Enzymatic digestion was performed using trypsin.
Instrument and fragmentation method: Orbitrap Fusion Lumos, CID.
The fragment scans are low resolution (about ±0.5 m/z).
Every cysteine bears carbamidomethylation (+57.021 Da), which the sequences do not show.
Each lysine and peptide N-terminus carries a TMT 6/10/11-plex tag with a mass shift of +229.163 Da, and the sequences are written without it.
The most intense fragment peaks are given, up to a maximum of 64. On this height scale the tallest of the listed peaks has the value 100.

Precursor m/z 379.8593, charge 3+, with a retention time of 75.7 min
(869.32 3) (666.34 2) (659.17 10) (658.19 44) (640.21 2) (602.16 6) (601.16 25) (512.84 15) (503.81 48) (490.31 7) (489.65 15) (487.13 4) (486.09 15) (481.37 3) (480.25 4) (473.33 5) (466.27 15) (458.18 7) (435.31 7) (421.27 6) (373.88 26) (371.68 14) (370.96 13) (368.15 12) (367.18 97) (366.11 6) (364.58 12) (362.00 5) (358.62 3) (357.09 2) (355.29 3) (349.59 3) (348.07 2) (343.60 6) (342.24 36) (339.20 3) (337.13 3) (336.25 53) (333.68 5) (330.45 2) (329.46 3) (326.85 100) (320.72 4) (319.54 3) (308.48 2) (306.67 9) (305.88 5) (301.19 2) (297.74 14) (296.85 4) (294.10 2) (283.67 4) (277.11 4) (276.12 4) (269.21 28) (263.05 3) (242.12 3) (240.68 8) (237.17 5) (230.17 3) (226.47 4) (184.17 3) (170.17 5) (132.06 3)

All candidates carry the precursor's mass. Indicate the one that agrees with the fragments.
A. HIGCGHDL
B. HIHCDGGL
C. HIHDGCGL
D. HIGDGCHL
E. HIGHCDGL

D
b and y ions matched: 12 for A, 8 for B, 9 for C, 16 for D and 11 for E.

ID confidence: 0.99
Fragment ions: 132.06 y1+ | 240.68 b2++ | 269.21 b3++ or y2+ | 301.19 y5++ | 326.85 b4++ | 336.25 b7+++ | 339.20 a1+ | 355.29 b5++ | 367.18 b1+ | 368.15 b1+ isotope | 373.88 prec-H2O+++ | 435.31 b6++ | 480.25 b2+ | 486.09 y4+ | 487.13 y4+ isotope | 503.81 b7++ | 601.16 y5+ | 602.16 y5+ isotope | 640.21 y6-H2O+ | 658.19 y6+ | 659.17 y6+ isotope | 869.32 b6+